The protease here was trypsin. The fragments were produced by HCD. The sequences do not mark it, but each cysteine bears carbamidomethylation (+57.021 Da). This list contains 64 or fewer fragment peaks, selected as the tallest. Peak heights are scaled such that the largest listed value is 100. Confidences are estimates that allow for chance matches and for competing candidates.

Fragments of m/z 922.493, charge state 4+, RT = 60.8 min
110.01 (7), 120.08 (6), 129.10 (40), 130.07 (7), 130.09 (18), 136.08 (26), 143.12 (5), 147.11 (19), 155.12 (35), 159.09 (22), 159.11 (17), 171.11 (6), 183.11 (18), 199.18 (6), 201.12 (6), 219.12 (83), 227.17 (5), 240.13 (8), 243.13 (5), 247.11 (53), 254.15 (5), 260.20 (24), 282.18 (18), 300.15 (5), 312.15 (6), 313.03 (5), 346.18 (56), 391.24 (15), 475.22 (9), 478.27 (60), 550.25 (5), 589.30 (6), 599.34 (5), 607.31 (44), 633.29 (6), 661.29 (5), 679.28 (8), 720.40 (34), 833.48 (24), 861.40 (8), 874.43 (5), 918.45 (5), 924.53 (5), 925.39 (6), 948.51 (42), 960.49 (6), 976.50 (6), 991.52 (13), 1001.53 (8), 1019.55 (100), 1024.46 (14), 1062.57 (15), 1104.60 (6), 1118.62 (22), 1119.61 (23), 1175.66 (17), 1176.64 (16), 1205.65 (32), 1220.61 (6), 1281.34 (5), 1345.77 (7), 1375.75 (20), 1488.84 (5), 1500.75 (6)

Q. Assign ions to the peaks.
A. 129.10 is y1-H2O, 130.09 is y1-NH3, 136.08 is imm Y, 143.12 is IG-CO internal, 147.11 is y1, 159.09 is imm W, 171.11 is IG internal, 183.11 is b2-CH4SO, 199.18 is LI-CO internal, 201.12 is LS internal, 219.12 is a2, 227.17 is LI internal, 243.13 is IE internal, 247.11 is b2, 260.20 is y2, 282.18 is b3-CH4SO, 300.15 is ADL internal, 346.18 is b3, 391.24 is y3, 475.22 is b4, 478.27 is y4, 589.30 is y5-H2O, 607.31 is y5, 633.29 is b6, 720.40 is y6, 833.48 is y7, 861.40 is b8-CH4SO, 925.39 is b8, 948.51 is y8, 1001.53 is y9-H2O, 1019.55 is y9, 1024.46 is b9, 1062.57 is y19(2+), 1118.62 is y10, 1119.61 is y10 isotope, 1205.65 is y11, 1375.75 is y13, 1488.84 is y14

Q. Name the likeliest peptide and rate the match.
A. M[Oxidation]VVESAYEVIKLKGYTNWAIGLSVADLIESMLK [confident]

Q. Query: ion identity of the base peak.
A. For m/z 1019.55, the assignment is y9: the last 9 residues (ADLIESMLK), charge 1+.